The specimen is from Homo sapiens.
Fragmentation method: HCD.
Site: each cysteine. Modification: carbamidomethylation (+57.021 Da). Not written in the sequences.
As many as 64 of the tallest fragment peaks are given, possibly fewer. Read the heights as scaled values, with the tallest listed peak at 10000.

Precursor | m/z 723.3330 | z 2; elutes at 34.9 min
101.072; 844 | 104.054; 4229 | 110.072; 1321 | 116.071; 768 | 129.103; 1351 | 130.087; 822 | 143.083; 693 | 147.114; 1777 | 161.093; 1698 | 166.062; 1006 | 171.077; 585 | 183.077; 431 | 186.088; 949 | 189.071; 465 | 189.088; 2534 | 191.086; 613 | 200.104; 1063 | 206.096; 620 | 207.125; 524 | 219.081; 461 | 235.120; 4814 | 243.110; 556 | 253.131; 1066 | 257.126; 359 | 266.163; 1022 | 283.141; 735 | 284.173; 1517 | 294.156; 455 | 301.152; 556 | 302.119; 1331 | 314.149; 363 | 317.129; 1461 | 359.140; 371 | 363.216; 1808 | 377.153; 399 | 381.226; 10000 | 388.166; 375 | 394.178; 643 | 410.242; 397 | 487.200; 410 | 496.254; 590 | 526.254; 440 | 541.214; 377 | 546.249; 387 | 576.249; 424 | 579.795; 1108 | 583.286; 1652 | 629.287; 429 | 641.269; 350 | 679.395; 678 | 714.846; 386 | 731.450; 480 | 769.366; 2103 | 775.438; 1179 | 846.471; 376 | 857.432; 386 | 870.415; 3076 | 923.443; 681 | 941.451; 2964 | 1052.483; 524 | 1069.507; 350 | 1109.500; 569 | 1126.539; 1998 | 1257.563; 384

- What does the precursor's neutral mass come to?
  It comes to 1444.651 Da, via (m/z − 1.00728) × 2.

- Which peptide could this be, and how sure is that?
  1. TSMGQATWSDPHK, almost certain

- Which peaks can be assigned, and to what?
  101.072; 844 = immonium Q | 104.054; 4229 = immonium M | 110.072; 1321 = immonium H | 116.071; 768 = ? | 129.103; 1351 = y1-H2O | 130.087; 822 = y1-NH3 | 143.083; 693 = ? | 147.114; 1777 = y1 | 161.093; 1698 = a2 | 166.062; 1006 = ? | 171.077; 585 = b2-H2O | 183.077; 431 = ? | 186.088; 949 = internal-GQ | 189.071; 465 = internal-MG | 189.088; 2534 = b2 | 191.086; 613 = internal-SM-CO | 200.104; 1063 = internal-QA | 206.096; 620 = ? | 207.125; 524 = internal-PH-CO | 219.081; 461 = internal-SM | 235.120; 4814 = internal-PH | 243.110; 556 = ? | 253.131; 1066 = ? | 257.126; 359 = internal-GQA | 266.163; 1022 = y2-H2O | 283.141; 735 = internal-QAT-H2O | 284.173; 1517 = y2 | 294.156; 455 = ? | 301.152; 556 = internal-QAT | 302.119; 1331 = b3-H2O | 314.149; 363 = ? | 317.129; 1461 = internal-MGQ | 359.140; 371 = b4-H2O | 363.216; 1808 = y3-H2O | 377.153; 399 = b4 | 381.226; 10000 = y3 | 388.166; 375 = internal-MGQA | 394.178; 643 = ? | 410.242; 397 = ? | 487.200; 410 = b5-H2O | 496.254; 590 = y4 | 526.254; 440 = y9-H2O 2+ | 541.214; 377 = ? | 546.249; 387 = ? | 576.249; 424 = b6 | 579.795; 1108 = ? | 583.286; 1652 = y5 | 629.287; 429 = y11 2+ | 641.269; 350 = b12-H2O 2+ | 679.395; 678 = ? | 714.846; 386 = ? | 731.450; 480 = ? | 769.366; 2103 = y6 | 775.438; 1179 = ? | 846.471; 376 = ? | 857.432; 386 = ? | 870.415; 3076 = y7 | 923.443; 681 = y8-H2O | 941.451; 2964 = y8 | 1052.483; 524 = y9-NH3 | 1069.507; 350 = y9 | 1109.500; 569 = y10-NH3 | 1126.539; 1998 = y10 | 1257.563; 384 = y11

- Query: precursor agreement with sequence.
  The expected m/z is 723.3275, making the error +7.6 ppm.

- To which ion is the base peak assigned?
  The peak at m/z 381.226 is the ion y3, which here means the last 3 residues (PHK), charge 1+.

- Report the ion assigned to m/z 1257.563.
  You are looking at y11 at m/z 1257.563, which corresponds to the last 11 residues (MGQATWSDPHK), charge 1+.

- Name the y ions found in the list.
  y1, y2, y3, y4, y5, y6, y7, y8, y9, y10 and y11.